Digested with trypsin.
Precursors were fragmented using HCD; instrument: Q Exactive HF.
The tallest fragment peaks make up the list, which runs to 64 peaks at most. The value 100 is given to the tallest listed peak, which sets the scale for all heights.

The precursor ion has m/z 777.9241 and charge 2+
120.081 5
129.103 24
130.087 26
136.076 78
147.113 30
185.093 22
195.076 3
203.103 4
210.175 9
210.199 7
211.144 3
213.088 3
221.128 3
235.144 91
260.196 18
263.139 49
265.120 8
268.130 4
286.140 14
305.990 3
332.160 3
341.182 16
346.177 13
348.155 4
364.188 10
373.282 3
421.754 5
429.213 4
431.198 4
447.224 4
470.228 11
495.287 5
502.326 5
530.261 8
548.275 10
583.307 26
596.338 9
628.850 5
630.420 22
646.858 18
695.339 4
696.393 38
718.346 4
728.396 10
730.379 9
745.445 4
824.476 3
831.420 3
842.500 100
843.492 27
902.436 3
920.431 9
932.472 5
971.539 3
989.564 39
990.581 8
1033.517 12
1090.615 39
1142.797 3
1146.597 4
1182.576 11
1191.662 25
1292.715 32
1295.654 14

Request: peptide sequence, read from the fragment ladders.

The 2+ precursor at m/z 777.9241 corresponds to a neutral mass of 1553.834 Da.

y ions, from the C-terminus, starting at water plus a proton (19.018):
y1 147.113: +128.095 = K
y2 260.196: +113.083 = L/I
y3 373.282: +113.086 = L/I
y4 502.326: +129.044 = E
y5 630.420: +128.094 = K
y6 745.445: +115.025 = D
y7 842.500: +97.055 = P
y8 989.564: +147.064 = F
y9 1090.615: +101.051 = T
y10 1191.662: +101.047 = T
y11 1292.715: +101.053 = T
From the last y ion to the whole peptide (MH+): 262.13 = a gap that could be V + Y

b-ion series, N-terminus onward, starting at 1.007 (a proton):
b2 263.139: +262.132 = a gap that could be V + Y
b3 364.188: +101.049 = T
b ion 1182.576: +818.388 = an unread stretch
b ion 1295.654: +113.078 = L/I
Beyond the last b ion, up to the whole peptide (MH+, less water): 241.18 = a gap that could be K + L/I

So far the sequence reads [262.132 Da]TTTFPDKELLK, with masses in place of the unread parts. I and L are not distinguished.

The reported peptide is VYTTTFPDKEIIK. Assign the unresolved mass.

262.132 = VY (calculated 262.132)
The whole peptide comes to 1553.834 Da, against 1553.834 measured.

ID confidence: 0.99
Matched peaks:
120.081  imm. F
129.103  y1-18
130.087  y1-17
136.076  imm. Y
147.113  y1
185.093  internal PD-28
203.103  internal TT
213.088  internal PD
235.144  a2
260.196  y2
263.139  b2
265.120  internal YT
341.182  internal PDK
346.177  b3-18
364.188  b3
373.282  y3
421.754  y7(2+)
447.224  b4-18
470.228  internal PDKE
495.287  y8(2+)
502.326  y4
548.275  b5-18
583.307  internal PDKEI
596.338  y10(2+)
630.420  y5
646.858  y11(2+)
695.339  b6-18
696.393  internal PDKEII
728.396  y12(2+)
745.445  y6
842.500  y7
989.564  y8
1090.615  y9
1182.576  b10
1191.662  y10
1292.715  y11
1295.654  b11